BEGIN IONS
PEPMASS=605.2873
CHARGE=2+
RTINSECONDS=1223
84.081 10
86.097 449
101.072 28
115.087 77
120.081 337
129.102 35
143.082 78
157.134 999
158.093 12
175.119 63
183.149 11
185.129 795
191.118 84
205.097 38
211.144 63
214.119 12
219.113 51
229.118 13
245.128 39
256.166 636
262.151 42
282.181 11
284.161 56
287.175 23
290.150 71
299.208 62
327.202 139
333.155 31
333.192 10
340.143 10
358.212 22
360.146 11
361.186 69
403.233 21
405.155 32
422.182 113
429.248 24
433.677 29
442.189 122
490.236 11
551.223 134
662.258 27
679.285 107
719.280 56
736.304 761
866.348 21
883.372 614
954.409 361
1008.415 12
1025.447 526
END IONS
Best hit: AIAAFGQEC(+57.02)SR
Conf.: 0.99
PTMs: carbamidomethylation on C9
Precursor mass error: -0.6 ppm
Intensity explained: 95%
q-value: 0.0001
Source protein: Cyclic nucleotide-binding domain protein (MXAN_6248, Q1CYZ6)
Order not fixed by the main ion series: A1-I2
Peak assignments:
ion	m/z
y1	175.119
y2	262.151
y3	422.182
y4	551.223
y5	679.285
y5^2+	340.143
y6	736.304
y7	883.372
y7^2+	442.189
y8	954.409
y9	1025.447
b2	185.129
b3	256.166
b4	327.202
y1-NH3	158.093
y2-NH3	245.128
y3-NH3	405.155
y5-NH3	662.258
y6-NH3	719.280
y6-NH3^2+	360.146
y7-NH3	866.348
y7-NH3^2+	433.677
y9-NH3	1008.415
a2	157.134
a4	299.208
int(AA-CO)	115.087
int(AA)	143.082
int(AF-CO)	191.118
int(FG)	205.097
int(AF)	219.113
int(AAF)	290.150
int(FGQ)	333.155
int(IAAF)	403.233
immonium L/I	86.097
immonium Q	101.072
immonium F	120.081

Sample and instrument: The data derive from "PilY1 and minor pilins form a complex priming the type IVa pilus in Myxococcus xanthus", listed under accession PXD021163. The analysed material came from Myxococcus xanthus DK 1622. Conditions of this sample: strain: DK1622 derivative. Protease used: trypsin. Which instrument? Q Exactive.